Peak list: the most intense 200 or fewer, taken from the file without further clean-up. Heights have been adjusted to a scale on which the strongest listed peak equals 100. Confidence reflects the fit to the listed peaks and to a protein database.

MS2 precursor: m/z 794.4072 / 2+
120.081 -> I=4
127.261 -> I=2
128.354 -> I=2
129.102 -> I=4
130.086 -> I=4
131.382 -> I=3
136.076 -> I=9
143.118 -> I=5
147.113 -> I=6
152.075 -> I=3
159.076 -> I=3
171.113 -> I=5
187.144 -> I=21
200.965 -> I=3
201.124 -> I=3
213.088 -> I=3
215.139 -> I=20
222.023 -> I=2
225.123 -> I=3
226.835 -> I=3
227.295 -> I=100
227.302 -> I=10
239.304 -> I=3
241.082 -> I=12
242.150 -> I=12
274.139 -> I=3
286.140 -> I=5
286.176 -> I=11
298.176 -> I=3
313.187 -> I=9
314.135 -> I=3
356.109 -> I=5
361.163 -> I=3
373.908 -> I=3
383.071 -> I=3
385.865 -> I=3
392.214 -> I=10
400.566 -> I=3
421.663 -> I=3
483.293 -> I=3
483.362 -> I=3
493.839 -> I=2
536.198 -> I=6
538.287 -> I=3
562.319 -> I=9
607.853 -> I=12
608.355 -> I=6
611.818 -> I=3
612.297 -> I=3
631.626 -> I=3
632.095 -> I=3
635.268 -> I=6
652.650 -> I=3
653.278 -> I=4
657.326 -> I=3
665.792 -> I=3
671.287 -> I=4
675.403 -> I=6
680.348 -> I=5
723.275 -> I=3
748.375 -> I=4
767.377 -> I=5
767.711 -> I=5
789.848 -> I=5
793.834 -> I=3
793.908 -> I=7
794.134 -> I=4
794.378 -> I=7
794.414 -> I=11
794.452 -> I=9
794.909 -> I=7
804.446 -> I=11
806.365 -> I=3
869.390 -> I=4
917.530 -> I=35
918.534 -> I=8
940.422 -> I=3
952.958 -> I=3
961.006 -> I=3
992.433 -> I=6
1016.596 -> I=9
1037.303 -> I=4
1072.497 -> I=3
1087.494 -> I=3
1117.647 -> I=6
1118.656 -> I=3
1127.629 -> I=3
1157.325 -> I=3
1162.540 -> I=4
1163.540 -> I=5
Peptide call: EEDPTVLELGITGSK, high
Mods: none
Elemental formula: C68H114N16O27
Calculated mass: 1586.8039 Da
Precursor error: -2.6 ppm
Bond coverage: 9 of 14
Source protein: Serum paraoxonase/arylesterase 1 (PON1, P27169)
Residues: 92-106
Species: Homo sapiens
Precursor neutral mass: 1586.800 Da
Peptide ends: one end was not made by the enzyme
Order not shown by the fragments: E1-D3, G10-I11, T12-S14
Fragment assignments:
- 147.11: y1
- 392.21: y4
- 562.32: y6
- 675.40: y7
- 804.45: y8
- 917.53: y9
- 1016.60: y10
- 1117.65: y11
- 607.85: y12 2+
- 671.29: b6
- 129.10: y1-H2O
- 130.09: y1-NH3
- 274.14: y3-NH3
- 241.08: b2-H2O
- 356.11: b3-H2O
- 653.28: b6-H2O
- 794.41: precursor 2+
- 298.18: int. PTV
- 314.14: int. DPT
- 608.36: y12 2+ isotope
- 794.91: precursor 2+ isotope
- 918.53: y9 isotope
- 1118.66: y11 isotope

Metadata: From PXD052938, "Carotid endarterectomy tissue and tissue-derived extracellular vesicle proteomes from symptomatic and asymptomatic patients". Sample: Homo sapiens. The peptides result from digestion with trypsin. Instrument: Orbitrap Exploris 480, HCD.